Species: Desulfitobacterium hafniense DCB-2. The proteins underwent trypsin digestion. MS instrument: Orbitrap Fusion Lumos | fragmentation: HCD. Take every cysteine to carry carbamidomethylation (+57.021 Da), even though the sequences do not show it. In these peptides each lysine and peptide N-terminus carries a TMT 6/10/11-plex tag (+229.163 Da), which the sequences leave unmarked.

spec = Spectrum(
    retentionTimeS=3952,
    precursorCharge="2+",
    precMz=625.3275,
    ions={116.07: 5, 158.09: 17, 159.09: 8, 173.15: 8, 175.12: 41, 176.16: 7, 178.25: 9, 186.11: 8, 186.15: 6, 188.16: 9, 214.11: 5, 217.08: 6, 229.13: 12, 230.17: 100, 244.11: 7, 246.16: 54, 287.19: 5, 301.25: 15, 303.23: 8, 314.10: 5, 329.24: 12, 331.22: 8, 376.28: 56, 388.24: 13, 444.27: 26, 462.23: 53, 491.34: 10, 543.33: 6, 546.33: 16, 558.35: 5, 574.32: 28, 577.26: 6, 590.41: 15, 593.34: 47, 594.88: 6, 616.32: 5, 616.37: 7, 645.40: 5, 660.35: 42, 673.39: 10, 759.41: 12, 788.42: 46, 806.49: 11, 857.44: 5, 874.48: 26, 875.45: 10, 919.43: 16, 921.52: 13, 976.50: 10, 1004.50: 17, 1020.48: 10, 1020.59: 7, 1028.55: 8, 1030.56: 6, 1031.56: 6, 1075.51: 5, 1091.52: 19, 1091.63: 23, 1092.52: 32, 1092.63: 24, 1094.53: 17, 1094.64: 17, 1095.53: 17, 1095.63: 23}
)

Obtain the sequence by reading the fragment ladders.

The precursor ion at m/z 625.3275 carries charge 2+, so its neutral mass is 1248.640 Da.

y series, read from the C-terminus, starting from water plus a proton (19.018):
y1 175.12: +156.10 = R
y2 246.16: +71.04 = A
y4 462.23: +216.07 = tentatively D + T, or E + S, order unknown
y5 577.26: +115.03 = D
y(n) 919.43: +342.17 = tentatively R + W, order unknown
Delta (MH+ - last y): 330.22 = T with the terminal +229.16

b ladder from the N-terminus, baseline proton = 1.007:
b1 331.22: +330.21 = T with the terminal +229.16
b2 388.24: +57.02 = G
b3 574.32: +186.08 = W
b4 673.39: +99.07 = V
b5 788.42: +115.03 = D
b6 875.45: +87.03 = S
b7 1004.50: +129.05 = E
End of the b ladder to MH+ - H2O: 227.14 = tentatively A + R, or L/I + N, or Q + V, order unknown

The matched peptide is TGWVDSEAR, calculated mass 1248.630 Da.

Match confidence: confident, 99%
Peak labels:
230.17	cleaved tag
246.16	y2
462.23	y4
788.42	b5
175.12	y1
574.32	b3
158.09	y1-NH3
1004.50	b7
546.33	a3
919.43	y8
388.24	b2
229.13	y2-NH3
976.50	a7
673.39	b4
875.45	b6
331.22	b1
159.09	imm. W
303.23	a1
577.26	y5
645.40	a4
857.44	b6-H2O
616.32	parent-H2O^2